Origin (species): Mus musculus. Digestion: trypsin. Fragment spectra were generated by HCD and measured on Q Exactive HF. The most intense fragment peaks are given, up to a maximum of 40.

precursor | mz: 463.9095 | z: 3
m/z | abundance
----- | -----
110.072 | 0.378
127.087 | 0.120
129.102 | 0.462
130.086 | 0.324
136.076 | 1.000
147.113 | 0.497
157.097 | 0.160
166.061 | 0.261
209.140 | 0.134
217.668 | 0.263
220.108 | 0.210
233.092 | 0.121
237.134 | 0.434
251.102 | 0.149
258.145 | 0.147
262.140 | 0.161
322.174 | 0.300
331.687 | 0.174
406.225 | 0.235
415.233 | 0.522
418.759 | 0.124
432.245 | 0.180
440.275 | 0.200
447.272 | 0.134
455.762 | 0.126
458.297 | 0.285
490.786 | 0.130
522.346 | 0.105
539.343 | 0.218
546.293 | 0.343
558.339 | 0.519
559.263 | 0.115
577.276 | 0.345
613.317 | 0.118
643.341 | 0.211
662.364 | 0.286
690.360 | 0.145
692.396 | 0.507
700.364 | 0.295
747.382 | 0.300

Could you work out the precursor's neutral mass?
Taking the proton mass 1.00728 off the m/z and then multiplying by 3 gives 1388.707 Da.

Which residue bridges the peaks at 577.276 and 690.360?
That is a gap of 113.084, so it matches leucine or isoleucine (L/I) (residue mass 113.084).

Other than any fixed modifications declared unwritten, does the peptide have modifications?
No, nothing to report.

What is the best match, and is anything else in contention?
TMRTSLGPNGLDK (confidence 99%)

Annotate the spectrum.
- 129.102: y(1)-H2O
- 130.086: y(1)-NH3
- 147.113: y(1)
- 258.145: internal SLG
- 262.140: y(2)
- 322.174: y(6)²⁺
- 432.245: y(4)
- 546.293: y(5)
- 559.263: b(5)-H2O
- 577.276: b(5)
- 643.341: y(6)
- 662.364: a(6)
- 690.360: b(6)
- 700.364: y(7)
- 747.382: b(7)